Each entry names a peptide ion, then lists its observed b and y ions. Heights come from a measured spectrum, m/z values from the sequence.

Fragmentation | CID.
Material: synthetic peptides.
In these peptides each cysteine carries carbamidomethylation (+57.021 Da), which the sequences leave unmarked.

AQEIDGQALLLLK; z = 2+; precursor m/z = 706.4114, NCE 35
200.103: 4 (b2); 260.197: 10 (y2); 329.146: 28 (b3); 373.281: 23 (y3);
442.230: 17 (b4); 485.800: 1 (y9++); 486.365: 31 (y4); 557.257: 17 (b5);
599.449: 16 (y5); 606.864: 7 (y11++); 614.278: 2 (b6); 670.486: 28 (y6);
742.337: 6 (b7); 798.545: 8 (y7); 813.374: 7 (b8); 855.566: 50 (y8);
926.458: 18 (b9); 970.593: 100 (y9); 1039.542: 21 (b10); 1083.677: 55 (y10);
1152.626: 18 (b11); 1212.720: 71 (y11); 1265.710: 20 (b12)

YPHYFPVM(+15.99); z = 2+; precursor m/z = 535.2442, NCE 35
166.053: 37 (y1); 261.123: 4 (b2); 265.122: 6 (y2); 362.174: 63 (y3);
398.182: 5 (b3); 403.187: 8 (b6++); 405.186: 4 (y6++); 452.721: 11 (b7++);
453.713: 5 (y7++); 509.243: 14 (y4); 561.246: 9 (b4); 672.306: 4 (y5);
708.314: 62 (b5); 805.367: 5 (b6); 809.365: 3 (y6); 904.435: 100 (b7);
906.418: 3 (y7)

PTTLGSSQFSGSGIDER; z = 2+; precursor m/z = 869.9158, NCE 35
300.155: 5 (b3); 304.162: 41 (y2); 413.239: 9 (b4); 419.188: 17 (y3);
470.261: 19 (b5); 532.273: 5 (y4); 548.257: 3 (y10++); 557.293: 7 (b6);
589.294: 33 (y5); 591.773: 5 (y11++); 635.289: 3 (y12++); 644.325: 5 (b7);
663.800: 7 (y13++); 676.326: 22 (y6); 720.342: 22 (y14++); 733.348: 62 (y7);
770.866: 24 (y15++); 772.384: 21 (b8); 820.380: 84 (y8); 821.389: 28 (y16++);
919.452: 16 (b9); 967.448: 86 (y9); 1006.484: 14 (b10); 1063.505: 5 (b11);
1095.506: 33 (y10); 1150.537: 9 (b12); 1182.539: 50 (y11); 1207.559: 3 (b13);
1269.571: 48 (y12); 1320.643: 17 (b14); 1326.592: 100 (y13); 1435.670: 45 (b15);
1439.676: 21 (y14); 1540.724: 9 (y15); 1564.713: 10 (b16)

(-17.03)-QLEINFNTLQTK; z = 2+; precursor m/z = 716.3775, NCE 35
225.123: 6 (b2); 248.160: 20 (y2); 352.701: 14 (y6++); 354.166: 34 (b3);
376.219: 29 (y3); 426.235: 5 (y7++); 467.250: 37 (b4); 483.256: 5 (y8++);
489.303: 30 (y4); 539.798: 38 (y9++); 581.293: 41 (b5); 590.351: 28 (y5);
604.320: 19 (y10++); 660.862: 5 (y11++); 704.394: 64 (y6); 728.361: 55 (b6);
842.404: 7 (b7); 851.462: 72 (y7); 943.452: 27 (b8); 965.505: 100 (y8);
1056.536: 25 (b9); 1078.589: 8 (y9); 1184.595: 13 (b10); 1285.642: 24 (b11)

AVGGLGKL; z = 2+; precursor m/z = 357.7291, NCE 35
132.102: 3 (y1); 171.113: 30 (b2); 228.134: 2 (b3); 285.156: 2 (b4);
317.218: 9 (y3); 322.211: 1 (y7++); 398.240: 7 (b5); 430.302: 2 (y4);
487.324: 4 (y5); 544.345: 100 (y6); 583.356: 9 (b7)

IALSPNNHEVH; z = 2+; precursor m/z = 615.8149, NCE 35
185.128: 4 (b2); 255.145: 16 (y2); 298.213: 7 (b3); 375.170: 4 (y6++);
384.188: 5 (y3); 385.245: 15 (b4); 423.696: 46 (y7++); 467.212: 60 (y8++);
482.297: 3 (b5); 488.746: 4 (b9++); 521.247: 10 (y4); 523.754: 87 (y9++);
538.280: 5 (b10++); 559.273: 32 (y10++); 596.340: 7 (b6); 635.290: 4 (y5);
710.383: 3 (b7); 749.333: 5 (y6); 846.385: 100 (y7); 847.442: 41 (b8);
933.417: 40 (y8); 976.485: 18 (b9); 1046.501: 11 (y9); 1075.553: 36 (b10);
1117.538: 1 (y10)

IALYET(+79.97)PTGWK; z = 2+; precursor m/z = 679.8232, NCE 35
294.661: 4 (y5++); 298.213: 34 (b3); 333.192: 7 (y2); 385.168: 8 (y6++);
390.214: 23 (y3); 449.689: 3 (y7++); 461.276: 19 (b4); 491.261: 29 (y4);
531.221: 22 (y8++); 587.763: 98 (y9++); 588.314: 37 (y5); 590.318: 40 (b5);
623.281: 32 (y10++); 769.328: 90 (y6); 771.332: 4 (b6); 868.385: 3 (b7);
898.371: 68 (y7); 969.433: 4 (b8); 1026.454: 3 (b9); 1061.434: 100 (y8);
1174.518: 38 (y9); 1212.534: 4 (b10); 1245.555: 4 (y10)

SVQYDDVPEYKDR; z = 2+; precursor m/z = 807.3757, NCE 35
290.146: 6 (y2); 315.166: 21 (b3); 404.203: 3 (y6++); 418.241: 10 (y3);
453.738: 10 (y7++); 478.230: 13 (b4); 511.251: 1 (y8++); 568.765: 3 (y9++);
581.304: 85 (y4); 593.257: 13 (b5); 650.296: 32 (y10++); 662.806: 1 (b11++);
708.284: 31 (b6); 710.347: 7 (y5); 714.326: 78 (y11++); 720.320: 2 (b12++);
763.860: 10 (y12++); 906.468: 100 (y7); 1021.495: 82 (y8); 1033.447: 6 (b9);
1136.522: 74 (y9); 1196.511: 4 (b10); 1299.585: 64 (y10); 1324.606: 1 (b11);
1427.644: 9 (y11); 1439.633: 25 (b12)